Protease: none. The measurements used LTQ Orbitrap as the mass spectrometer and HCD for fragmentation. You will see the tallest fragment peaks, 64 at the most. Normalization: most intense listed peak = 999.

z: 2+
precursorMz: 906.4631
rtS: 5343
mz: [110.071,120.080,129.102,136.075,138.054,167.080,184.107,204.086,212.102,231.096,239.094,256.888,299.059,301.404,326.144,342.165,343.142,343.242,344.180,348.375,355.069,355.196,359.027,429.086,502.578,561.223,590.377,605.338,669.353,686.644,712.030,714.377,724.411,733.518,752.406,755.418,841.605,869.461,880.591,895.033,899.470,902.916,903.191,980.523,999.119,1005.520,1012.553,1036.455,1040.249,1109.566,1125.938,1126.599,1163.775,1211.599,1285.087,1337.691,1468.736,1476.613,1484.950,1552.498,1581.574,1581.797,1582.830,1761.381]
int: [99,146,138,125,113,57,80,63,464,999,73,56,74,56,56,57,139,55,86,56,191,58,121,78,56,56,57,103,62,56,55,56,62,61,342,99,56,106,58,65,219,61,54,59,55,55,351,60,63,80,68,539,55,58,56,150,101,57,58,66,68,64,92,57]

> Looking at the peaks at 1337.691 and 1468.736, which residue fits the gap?
The residue mass of methionine (M) is 131.040, which matches the gap of 131.045.

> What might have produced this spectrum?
{"SGLPLHFFINPNMLPD": 0.99}

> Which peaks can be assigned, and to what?
231.096 [y2 +PD]; 344.180 [y3 +L]; 355.196 [b4]; 605.338 [b6 +LH]; 752.406 [b7 +F]; 899.470 [b8 +F]; 1012.553 [b9 +I]; 1126.599 [b10 +N]; 1337.691 [b12 +PN]; 669.353 [b12++]; 1468.736 [b13 +M]; 1109.566 [b10-NH3]; 724.411 [a7]; 184.107 [int NP-CO]; 212.102 [int NP]; 326.144 [int NPN]; 343.142 [int PNM]; 755.418 [int PLHFFI]; 110.071 [Imm-H]; 120.080 [Imm-F]